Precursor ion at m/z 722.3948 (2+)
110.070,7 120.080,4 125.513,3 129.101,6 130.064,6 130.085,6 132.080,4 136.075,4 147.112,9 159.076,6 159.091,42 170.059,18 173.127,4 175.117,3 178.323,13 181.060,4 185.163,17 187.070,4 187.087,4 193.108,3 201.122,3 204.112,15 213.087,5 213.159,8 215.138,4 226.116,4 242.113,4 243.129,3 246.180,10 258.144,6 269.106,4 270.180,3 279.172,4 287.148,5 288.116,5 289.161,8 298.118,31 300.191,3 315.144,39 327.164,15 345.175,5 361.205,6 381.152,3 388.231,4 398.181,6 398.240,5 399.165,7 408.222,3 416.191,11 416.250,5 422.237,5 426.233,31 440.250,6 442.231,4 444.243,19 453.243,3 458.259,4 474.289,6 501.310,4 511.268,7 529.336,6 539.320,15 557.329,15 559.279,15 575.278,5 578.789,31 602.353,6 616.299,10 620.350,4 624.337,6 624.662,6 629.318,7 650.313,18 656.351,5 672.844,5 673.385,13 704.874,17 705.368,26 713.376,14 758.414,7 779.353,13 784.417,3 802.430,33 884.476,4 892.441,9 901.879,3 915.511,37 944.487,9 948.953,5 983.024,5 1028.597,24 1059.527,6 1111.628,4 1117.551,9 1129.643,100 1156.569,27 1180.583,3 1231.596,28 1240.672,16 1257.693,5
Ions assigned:
129.10 → y1-H2O
130.09 → y1-NH3
147.11 → y1
159.09 → W immonium
215.14 → TL internal
246.18 → y2
287.15 → a2
298.12 → b2-NH3
315.14 → b2
361.21 → y3
398.18 → b3-H2O
399.17 → b3-NH3
416.19 → b3
442.23 → IEAQ internal
458.26 → y8 2+
474.29 → y4
511.27 → b4-H2O
602.35 → y5
620.35 → y11-H2O 2+
656.35 → y6-NH3
673.39 → y6
784.42 → y7-H2O
802.43 → y7
915.51 → y8
1028.60 → y9
1111.63 → y10-H2O
1129.64 → y10
1180.58 → b10-H2O
1240.67 → y11-NH3
1257.69 → y11
Call: WQTLIEAQLDVK
Confidence: very strong, 99%
Modifications: none
Formula: C66H106N16O20
Bonds covered: 11 of 11
Protein: Small ribosomal subunit protein eS1 (RPS1, A0A511K9V3)
Residues: 1100-1111
Organism: Rhodotorula toruloides
Precursor neutral mass: 1442.775 Da

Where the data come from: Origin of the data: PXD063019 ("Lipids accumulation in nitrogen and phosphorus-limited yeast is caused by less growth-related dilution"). Species in the dataset: Yarrowia lipolytica and Rhodotorula toruloides. Sample conditions: strain: IFO0880; material: cells; method: label-free data-dependent acquisition, Orbitrap Fusion Lumos. The digest was prepared with trypsin. The data were collected using HCD fragmentation.